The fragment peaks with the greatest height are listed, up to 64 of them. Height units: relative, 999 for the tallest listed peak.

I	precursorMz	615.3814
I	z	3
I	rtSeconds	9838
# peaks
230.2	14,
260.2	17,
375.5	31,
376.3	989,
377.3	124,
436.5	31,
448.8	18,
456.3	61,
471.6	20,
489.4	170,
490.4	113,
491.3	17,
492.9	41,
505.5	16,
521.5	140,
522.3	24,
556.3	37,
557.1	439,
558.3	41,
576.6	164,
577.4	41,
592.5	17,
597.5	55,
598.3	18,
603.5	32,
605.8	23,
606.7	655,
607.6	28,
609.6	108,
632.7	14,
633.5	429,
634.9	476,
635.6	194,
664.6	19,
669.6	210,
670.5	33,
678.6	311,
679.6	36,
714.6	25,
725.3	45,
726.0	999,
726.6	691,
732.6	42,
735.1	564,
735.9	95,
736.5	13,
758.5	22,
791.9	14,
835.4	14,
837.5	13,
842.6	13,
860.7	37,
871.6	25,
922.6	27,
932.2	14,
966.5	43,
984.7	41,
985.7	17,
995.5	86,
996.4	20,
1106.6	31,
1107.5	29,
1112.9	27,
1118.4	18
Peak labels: 376.3 is y1, 489.4 is y2, 576.6 is y3, 633.5 is y4, 732.6 is y5, 860.7 is y7, 758.5 is b5, 871.6 is b6, 984.7 is b7, 492.9 is b7++, 521.5 is b8++, 557.1 is b9++, 606.7 is b10++, 634.9 is b11++, 678.6 is b12++, 735.1 is b13++, 714.6 is y5-H2O, 597.5 is b10-H2O++, 669.6 is b12-H2O++, 726.0 is b13-H2O++, 609.6 is p-H2O+++, 377.3 is y1 13C, 577.4 is y3 13C, 985.7 is b7 13C
Ranking:
* [TMT6plex]-SALEQLLGAVGSLK[TMT6plex] [very strong, 99%]
Formula: C77[13C]8H148N18[15N]2O24 | Calculated mass: 1843.1184 Da | Matched intensity: 75% | Species: Mus musculus | Neutral mass: 1843.122 Da

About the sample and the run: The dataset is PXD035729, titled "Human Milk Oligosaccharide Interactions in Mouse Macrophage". Sample source (organism): Mus musculus. Experimental condition: strain: RAW 264.7; material: macrophage cells; extract: streptavidin enrichment of probe-crosslinked proteins. Proteolysis was carried out with trypsin. Fragmentation was carried out by CID. Fragments were measured at unit resolution, so match them within 0.5 m/z.